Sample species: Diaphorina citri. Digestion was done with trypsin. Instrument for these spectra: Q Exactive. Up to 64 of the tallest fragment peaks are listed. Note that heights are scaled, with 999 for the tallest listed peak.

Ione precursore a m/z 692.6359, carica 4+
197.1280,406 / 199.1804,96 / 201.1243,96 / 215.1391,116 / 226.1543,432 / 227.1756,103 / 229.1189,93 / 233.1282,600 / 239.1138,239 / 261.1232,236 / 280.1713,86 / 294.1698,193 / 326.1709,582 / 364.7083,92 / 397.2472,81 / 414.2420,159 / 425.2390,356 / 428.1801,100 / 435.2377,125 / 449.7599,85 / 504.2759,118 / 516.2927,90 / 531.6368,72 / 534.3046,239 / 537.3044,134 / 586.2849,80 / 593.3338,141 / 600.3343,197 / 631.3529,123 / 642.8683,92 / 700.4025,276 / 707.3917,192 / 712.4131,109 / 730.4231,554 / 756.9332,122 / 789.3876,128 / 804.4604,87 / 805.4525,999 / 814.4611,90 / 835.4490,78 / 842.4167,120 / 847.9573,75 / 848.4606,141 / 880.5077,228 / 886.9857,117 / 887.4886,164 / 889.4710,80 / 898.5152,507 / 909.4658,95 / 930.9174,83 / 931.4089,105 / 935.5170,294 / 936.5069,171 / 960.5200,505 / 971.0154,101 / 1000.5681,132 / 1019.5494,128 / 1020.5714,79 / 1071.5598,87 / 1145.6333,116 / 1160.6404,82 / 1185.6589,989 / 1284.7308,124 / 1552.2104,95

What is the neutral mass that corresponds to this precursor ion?
Neutral mass: 2766.514 Da; formula: (m/z − 1.00728) × 4.

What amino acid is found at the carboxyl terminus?
Arginine [R].

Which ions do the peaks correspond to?
504.28 y(4); 700.40 y(6); 960.52 y(8); 1185.66 y(10); 593.33 y(10)(2+); 1284.73 y(11); 642.87 y(11)(2+); 707.39 y(12)(2+); 756.93 y(13)(2+); 805.45 y(14)(2+); 537.30 y(14)(3+); 886.99 y(15)(2+); 935.52 y(16)(2+); 971.02 y(17)(2+); 1019.55 y(18)(2+); 197.13 b(2); 534.30 b(5); 631.35 b(6); 730.42 b(7); 414.24 b(8)(2+); 898.52 b(9); 449.76 b(9)(2+); 516.29 b(5)-H2O; 712.41 b(7)-H2O; 880.51 b(9)-H2O; 201.12 internal VT; 226.15 internal PK; 229.12 internal VE; 233.13 internal PY-CO; 239.11 internal HT; 261.12 internal PY; 326.17 internal PVE; 397.25 internal PVTV; 425.24 internal PVEV; 435.24 internal PVHT; 586.28 internal PYPVE; 887.49 y(15)(2+) isotope

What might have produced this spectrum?
VPVHTPVPAPYPVEVPKPYPVTVER
Match confidence: 99%